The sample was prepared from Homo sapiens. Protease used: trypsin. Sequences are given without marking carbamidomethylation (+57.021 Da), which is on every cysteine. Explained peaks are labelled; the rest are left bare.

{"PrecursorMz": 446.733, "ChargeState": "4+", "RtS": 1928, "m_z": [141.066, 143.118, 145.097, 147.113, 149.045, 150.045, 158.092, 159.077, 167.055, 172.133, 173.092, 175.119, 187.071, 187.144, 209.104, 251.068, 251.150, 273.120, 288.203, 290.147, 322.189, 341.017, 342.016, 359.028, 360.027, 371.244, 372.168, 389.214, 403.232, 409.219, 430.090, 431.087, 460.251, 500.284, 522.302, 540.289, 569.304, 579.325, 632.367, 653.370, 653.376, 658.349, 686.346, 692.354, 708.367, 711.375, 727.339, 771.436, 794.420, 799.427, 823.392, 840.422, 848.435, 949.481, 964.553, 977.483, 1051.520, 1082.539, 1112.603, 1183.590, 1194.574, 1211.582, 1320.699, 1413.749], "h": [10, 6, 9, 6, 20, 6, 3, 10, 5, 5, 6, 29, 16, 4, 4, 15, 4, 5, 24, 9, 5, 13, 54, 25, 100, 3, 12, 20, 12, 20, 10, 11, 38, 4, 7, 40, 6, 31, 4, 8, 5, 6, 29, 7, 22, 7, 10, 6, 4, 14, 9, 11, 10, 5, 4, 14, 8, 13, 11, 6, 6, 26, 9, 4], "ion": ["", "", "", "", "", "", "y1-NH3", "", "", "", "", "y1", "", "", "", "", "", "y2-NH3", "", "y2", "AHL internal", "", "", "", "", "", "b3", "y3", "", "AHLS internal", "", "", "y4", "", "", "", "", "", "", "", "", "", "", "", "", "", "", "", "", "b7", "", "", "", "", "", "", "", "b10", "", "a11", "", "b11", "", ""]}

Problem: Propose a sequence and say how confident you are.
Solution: YAHLSARPADEIAVDR
Est. probability: 99%
Likely also present: RTLEGELHDLR (3+, m/z 446.91): y2 288.203, y3 403.232, b4 500.284, y4 540.289, y5 653.376, b6 686.346, b9 1051.520